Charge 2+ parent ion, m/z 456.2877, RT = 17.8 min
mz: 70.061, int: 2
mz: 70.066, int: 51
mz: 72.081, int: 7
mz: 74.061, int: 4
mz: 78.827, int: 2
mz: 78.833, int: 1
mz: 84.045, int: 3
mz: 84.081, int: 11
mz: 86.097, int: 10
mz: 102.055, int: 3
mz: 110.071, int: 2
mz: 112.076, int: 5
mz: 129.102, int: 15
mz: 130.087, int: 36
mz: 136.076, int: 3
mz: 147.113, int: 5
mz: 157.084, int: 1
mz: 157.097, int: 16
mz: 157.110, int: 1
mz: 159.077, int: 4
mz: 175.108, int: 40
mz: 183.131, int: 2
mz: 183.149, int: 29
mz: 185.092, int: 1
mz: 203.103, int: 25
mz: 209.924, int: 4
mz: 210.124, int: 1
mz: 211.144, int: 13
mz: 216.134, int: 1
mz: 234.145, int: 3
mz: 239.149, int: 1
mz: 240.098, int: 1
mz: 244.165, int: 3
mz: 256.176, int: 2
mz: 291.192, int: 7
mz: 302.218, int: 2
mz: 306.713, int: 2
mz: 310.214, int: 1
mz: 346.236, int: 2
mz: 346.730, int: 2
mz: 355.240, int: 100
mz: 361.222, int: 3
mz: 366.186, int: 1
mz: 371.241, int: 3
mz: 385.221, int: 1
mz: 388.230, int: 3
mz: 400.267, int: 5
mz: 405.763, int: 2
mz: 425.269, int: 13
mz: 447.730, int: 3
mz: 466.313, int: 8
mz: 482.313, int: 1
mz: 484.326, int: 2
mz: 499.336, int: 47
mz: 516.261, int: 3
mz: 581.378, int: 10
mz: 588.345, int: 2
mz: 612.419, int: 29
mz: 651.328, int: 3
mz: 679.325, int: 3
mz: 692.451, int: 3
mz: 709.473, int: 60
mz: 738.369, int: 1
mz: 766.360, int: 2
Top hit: TTPLVRPK
P(correct): 99%
Chemical formula: C41H74N12O11
Calculated monoisotopic mass: 910.5600 Da
Share of listed intensity explained: 81%
Bond coverage: 7 of 7
Neutral mass: 910.561 Da
Residues the ladder does not order: none
Fragment ions: immonium P (70.066), immonium V (72.081), a1 (74.061), immonium K-NH3 (84.081), immonium L/I (86.097), y1-H2O (129.102), y1-NH3 (130.087), y1 (147.113), a2 (175.108), PL-CO internal (183.149), b2-H2O (185.092), b2 (203.103), PL internal (211.144), y2 (244.165), VR internal (256.176), y5 2+ (306.713), PLV internal (310.214), y6-NH3 2+ (346.730), y6 2+ (355.240), y3 (400.267), y7 2+ (405.763), PLVR internal (466.313), y4-NH3 (482.313), y4 (499.336), y5 (612.419), y6-NH3 (692.451), y6 (709.473)
Apparently also in the isolation window: IRDMYSK/2 at m/z 456.73, with y2 (234.145), b3 (385.221), b4 (516.261), b5 (679.325), b6 (766.360)

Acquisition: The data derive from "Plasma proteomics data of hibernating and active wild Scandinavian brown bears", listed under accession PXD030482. The origin of the sample is Ursus arctos arctos. Plasma proteomics of wild subadult Scandinavian brown bears sampled during hibernation (winter) and in the active state (summer). Paired winter and summer samples from the same bears allow identification of proteins linked to hibernation physiology. Recorded for this sample: material: blood plasma (EDTA); extract: 50K MWCO filter permeate. The proteins underwent trypsin digestion. Spectra were acquired by HCD fragmentation; the instrument was Q Exactive HF.